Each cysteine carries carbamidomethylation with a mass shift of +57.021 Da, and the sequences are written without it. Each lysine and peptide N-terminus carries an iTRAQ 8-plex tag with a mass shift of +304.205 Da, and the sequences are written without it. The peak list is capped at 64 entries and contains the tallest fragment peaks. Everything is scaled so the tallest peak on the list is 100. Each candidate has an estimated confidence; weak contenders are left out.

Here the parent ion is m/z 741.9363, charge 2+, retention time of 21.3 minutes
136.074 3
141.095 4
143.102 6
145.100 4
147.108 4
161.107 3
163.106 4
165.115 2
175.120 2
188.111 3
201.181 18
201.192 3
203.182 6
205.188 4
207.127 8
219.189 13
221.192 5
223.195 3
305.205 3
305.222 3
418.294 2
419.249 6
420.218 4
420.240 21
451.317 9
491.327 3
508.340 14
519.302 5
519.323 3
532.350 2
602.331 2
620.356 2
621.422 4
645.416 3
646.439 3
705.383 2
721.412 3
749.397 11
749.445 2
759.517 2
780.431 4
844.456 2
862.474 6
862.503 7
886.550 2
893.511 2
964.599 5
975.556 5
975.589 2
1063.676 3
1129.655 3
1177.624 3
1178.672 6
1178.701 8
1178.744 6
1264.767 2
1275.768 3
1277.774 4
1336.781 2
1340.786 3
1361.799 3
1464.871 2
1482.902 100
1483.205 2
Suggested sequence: DVTELIGK
Est. probability: 0.99
Mods: only the fixed ones | Elemental formula: C52[13C]14H115N15[15N]2O20 | Theoretical neutral mass: 1481.8915 Da | Precursor error: -22.5 ppm | Cleavages seen: 7 of 7 | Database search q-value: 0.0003 | Precursor neutral mass: 1481.858 Da
What each peak is:
y_1: 451.32
y_2: 508.34
y_3: 621.42
y_6: 964.60
y_7: 1063.68
b_1: 420.24
b_2: 519.30
b_3: 620.36
b_4: 749.40
b_5: 862.47
b_6: 975.56
precursor: 1482.90

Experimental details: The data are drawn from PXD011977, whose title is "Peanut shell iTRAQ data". The biological material was derived from Arachis hypogaea. Sample details: run type: fraction series; material: shell; extract: high-pH reversed-phase peptide fraction; itraq channels: mixed treatment conditions. The peptides come from proteins digested with trypsin. Tandem mass spectra were obtained on TripleTOF 5600.